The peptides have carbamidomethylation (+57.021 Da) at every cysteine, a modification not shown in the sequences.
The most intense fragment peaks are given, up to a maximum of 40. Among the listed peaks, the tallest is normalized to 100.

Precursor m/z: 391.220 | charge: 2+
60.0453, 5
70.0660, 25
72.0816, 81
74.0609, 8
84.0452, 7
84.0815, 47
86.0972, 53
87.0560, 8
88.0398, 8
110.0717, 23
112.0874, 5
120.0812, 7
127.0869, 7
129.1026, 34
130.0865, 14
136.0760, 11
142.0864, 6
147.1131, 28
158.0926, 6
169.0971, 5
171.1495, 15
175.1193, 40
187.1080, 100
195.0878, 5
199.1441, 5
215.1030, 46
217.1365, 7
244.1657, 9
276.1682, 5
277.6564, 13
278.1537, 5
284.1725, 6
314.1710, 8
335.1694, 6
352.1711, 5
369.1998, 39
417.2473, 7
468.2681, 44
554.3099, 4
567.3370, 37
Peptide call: DVVVGHR - confident
Modifications: none | Molecular formula: C33H56N12O10 | Share of listed intensity explained: 59% | Cleavages seen: 4 of 6 | Organism: Mus musculus | Measured neutral mass: 780.425 Da | Order not fixed by the main ion series: D1-V2, G5-H6
Peak labels: immonium V at 72.0816, a1 at 88.0398, immonium H at 110.0717, immonium R-NH3 at 112.0874, y1-NH3 at 158.0926, int. VV-CO at 171.1495, y1 at 175.1193, a2 at 187.1080, int. GH at 195.0878, int. VV at 199.1441, b2 at 215.1030, y5 2+ at 284.1725, b3 at 314.1710, y3-NH3 at 352.1711, y3 at 369.1998, y4 at 468.2681, y5 at 567.3370

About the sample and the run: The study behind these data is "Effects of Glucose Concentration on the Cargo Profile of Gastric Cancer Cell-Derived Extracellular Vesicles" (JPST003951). The sample originates from Mus musculus. Conditions of this sample: strain: GAN-KP gastric cancer cells; material: extracellular vesicles from conditioned medium. Digest: trypsin. Instrument of acquisition: Q Exactive.